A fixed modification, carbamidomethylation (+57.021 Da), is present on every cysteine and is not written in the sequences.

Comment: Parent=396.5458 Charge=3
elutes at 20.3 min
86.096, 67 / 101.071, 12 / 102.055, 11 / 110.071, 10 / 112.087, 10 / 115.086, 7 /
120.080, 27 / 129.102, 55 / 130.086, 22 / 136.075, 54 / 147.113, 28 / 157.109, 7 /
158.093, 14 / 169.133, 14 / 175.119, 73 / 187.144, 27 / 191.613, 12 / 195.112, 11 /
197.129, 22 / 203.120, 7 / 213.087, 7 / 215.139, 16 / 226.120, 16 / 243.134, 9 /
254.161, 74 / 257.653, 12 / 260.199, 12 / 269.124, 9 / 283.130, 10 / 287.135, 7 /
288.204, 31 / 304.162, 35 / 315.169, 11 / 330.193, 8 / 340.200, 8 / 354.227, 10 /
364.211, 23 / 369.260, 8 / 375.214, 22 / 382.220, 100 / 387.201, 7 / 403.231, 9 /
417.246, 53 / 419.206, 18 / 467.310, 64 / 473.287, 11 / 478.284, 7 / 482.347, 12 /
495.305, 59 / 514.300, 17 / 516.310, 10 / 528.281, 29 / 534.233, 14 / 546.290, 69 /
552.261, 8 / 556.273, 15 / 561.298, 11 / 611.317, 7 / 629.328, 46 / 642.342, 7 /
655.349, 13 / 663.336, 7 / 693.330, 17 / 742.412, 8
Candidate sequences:
1) RPQIM(+15.99)ELER: 99%
Modifications: oxidation on M5
Elemental formula: C49H86N16O16S
Bonds covered: 7 of 8
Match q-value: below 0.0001
Protein: RNA helicase (DDX17, S8EZK1)
Measured neutral mass: 1186.616 Da
Marked peaks:
  175.119 y1
  304.162 y2
  417.246 y3
  546.290 y4
  693.330 y5
  254.161 b2
  382.220 b3
  191.613 b3^2
  495.305 b4
  642.342 b5
  157.109 y1-18
  158.093 y1-17
  287.135 y2-17
  528.281 y4-18
  629.328 y5-64
  742.412 y6-64
  364.211 b3-18
  478.284 b4-17
  354.227 a3
  467.310 a4
  375.214 p-64^3
  215.139 int(EL-28)
  226.120 int(PQ)
  243.134 int(EL)
  86.096 Imm-L/I
  101.071 Imm-Q
  102.055 Imm-E
  112.087 Imm-R-17

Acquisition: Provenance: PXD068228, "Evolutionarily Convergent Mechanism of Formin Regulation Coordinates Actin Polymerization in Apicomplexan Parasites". This sample is of Toxoplasma gondii ME49 origin. Sample conditions: strain: ME49; extract: in-gel tryptic digest. Proteins were subjected to digestion with trypsin. The experiment used Orbitrap Eclipse as its mass spectrometer.